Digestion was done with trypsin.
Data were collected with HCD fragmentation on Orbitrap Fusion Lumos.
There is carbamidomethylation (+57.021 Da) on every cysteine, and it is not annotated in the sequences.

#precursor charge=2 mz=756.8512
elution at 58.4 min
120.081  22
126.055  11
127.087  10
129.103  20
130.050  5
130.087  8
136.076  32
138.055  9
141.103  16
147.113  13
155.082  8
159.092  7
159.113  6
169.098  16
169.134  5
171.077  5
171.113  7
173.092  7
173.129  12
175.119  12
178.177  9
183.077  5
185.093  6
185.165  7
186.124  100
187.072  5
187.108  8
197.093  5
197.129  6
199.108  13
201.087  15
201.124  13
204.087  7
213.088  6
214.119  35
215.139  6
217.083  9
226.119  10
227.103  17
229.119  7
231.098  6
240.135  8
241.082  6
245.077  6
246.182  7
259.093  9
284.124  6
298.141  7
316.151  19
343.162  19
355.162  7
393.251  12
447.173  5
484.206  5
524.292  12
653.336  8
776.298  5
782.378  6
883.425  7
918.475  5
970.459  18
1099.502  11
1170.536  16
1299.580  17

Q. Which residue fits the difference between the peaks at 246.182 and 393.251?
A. A gap of 147.069 fits phenylalanine (F), residue mass 147.068.

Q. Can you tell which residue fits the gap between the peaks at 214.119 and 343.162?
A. Observed 129.043, residue mass 129.043, matched to glutamate (E).

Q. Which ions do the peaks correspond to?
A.
* 147.113 = y1 +K
* 246.182 = y2 +V
* 393.251 = y3 +F
* 524.292 = y4 +M
* 653.336 = y5 +E
* 782.378 = y6 +E
* 883.425 = y7 +T
* 970.459 = y8 +S
* 1099.502 = y9 +Q(+0.98)
* 1170.536 = y10 +A
* 1299.580 = y11 +E
* 214.119 = b2 +NV
* 343.162 = b3 +E
* 129.103 = y1-H2O
* 130.087 = y1-NH3
* 197.093 = b2-NH3
* 186.124 = a2
* 173.092 = internal EA-CO
* 183.077 = internal EA-H2O
* 201.087 = internal EA
* 201.124 = internal VE-CO
* 213.088 = internal TE-H2O
* 217.083 = internal Q(+0.98)S
* 229.119 = internal VE
* 231.098 = internal TE
* 241.082 = internal EE-H2O
* 259.093 = internal EE
* 447.173 = internal Q(+0.98)STE
* 120.081 = immonium F

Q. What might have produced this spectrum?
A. NVEAQ(+0.98)STEEMFVK
Confidence in the match: 99%

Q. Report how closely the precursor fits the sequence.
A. m/z (calc) = 756.8480; error = +4.3 ppm.

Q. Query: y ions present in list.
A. y1, y2, y3, y4, y5, y6, y7, y8, y9, y10 and y11.

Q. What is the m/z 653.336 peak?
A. Peak m/z 653.336 -> y5: the last 5 residues (EMFVK), charge 1+.